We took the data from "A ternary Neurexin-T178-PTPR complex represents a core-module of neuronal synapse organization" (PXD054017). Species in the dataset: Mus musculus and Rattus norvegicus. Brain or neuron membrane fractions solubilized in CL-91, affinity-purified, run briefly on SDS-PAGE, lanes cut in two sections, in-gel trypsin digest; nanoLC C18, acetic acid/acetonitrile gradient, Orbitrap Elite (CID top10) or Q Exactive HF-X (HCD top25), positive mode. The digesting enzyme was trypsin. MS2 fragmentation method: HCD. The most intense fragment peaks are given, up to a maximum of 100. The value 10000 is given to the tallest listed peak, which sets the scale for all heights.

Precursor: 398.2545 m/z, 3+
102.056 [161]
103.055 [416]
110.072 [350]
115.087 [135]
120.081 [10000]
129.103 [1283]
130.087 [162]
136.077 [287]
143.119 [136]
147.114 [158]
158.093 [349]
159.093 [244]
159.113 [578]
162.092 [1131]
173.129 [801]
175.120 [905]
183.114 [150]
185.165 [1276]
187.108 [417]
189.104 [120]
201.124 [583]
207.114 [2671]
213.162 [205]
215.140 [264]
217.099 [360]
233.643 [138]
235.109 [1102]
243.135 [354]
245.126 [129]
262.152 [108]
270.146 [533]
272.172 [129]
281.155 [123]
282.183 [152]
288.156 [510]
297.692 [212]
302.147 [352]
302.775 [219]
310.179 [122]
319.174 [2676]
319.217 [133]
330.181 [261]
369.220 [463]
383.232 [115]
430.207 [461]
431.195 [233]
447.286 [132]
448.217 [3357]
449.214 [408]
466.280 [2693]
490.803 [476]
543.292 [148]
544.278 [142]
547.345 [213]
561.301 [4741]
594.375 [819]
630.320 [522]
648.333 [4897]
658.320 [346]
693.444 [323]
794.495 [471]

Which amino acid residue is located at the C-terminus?
R = arginine.

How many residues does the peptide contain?
The peptide is 11 residues long.

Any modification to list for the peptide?
Negative.

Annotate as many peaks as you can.
175.12 → y1+ +R
272.17 → y2+ +P
369.22 → y3+ +P
466.28 → y4+ +P
233.64 → y4++
594.38 → y5+ +K
297.69 → y5++
693.44 → y6+ +V
794.50 → y7+ +T
447.29 → y8++ +V
490.80 → y9++ +S
547.35 → y10++ +I
213.16 → b2+ +VI
158.09 → y1-NH3+
282.18 → b3-H2O+
185.17 → a2+

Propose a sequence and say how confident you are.
VISVTVKPPPR - 99%
Apparently also in the isolation window: FSLEGSR [z=2] - b2+ 235.11, y2+ 262.15, y3+ 319.17, y4+ 448.22, y5+ 561.30, y6+ 648.33